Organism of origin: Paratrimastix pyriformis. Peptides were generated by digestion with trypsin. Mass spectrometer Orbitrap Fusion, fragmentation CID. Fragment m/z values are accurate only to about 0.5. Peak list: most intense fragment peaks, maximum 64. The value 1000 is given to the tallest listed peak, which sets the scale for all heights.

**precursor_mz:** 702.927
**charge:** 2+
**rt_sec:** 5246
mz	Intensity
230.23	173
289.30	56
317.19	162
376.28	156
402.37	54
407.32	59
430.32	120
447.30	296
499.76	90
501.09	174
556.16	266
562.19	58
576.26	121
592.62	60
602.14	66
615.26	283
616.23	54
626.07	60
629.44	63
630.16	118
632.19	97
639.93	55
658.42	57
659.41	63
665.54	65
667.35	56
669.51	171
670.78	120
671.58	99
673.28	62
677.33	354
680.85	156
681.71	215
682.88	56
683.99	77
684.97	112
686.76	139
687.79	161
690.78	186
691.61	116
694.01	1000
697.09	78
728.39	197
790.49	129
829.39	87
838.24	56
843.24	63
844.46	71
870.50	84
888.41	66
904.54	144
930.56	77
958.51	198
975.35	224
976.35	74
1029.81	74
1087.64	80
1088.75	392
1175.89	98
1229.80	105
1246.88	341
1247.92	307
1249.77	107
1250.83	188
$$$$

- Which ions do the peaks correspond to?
  376.28 y(1)+ +K(tmt), 447.30 y(2)+ +A, 576.26 y(3)+ +E, 677.33 y(4)+ +T, 790.49 y(5)+ +L, 904.54 y(6)+ +N, 1088.75 y(8)+ +LA, 317.19 b(1)+ +(tmt)-S, 430.32 b(2)+ +L, 615.26 b(4)+ +AN, 728.39 b(5)+ +L, 829.39 b(6)+ +T, 958.51 b(7)+ +E, 659.41 y(4)-H2O+, 289.30 a(1)+, 402.37 a(2)+, 930.56 a(7)+, 694.01 precursor-H2O++, 616.23 b(4)+ iso1

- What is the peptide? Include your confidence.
  #1 (tmt)-SLANLTEAK(tmt), 99%

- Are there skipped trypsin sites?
  There are none.

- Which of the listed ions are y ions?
  y1, y2, y3, y4, y5, y6 and y8.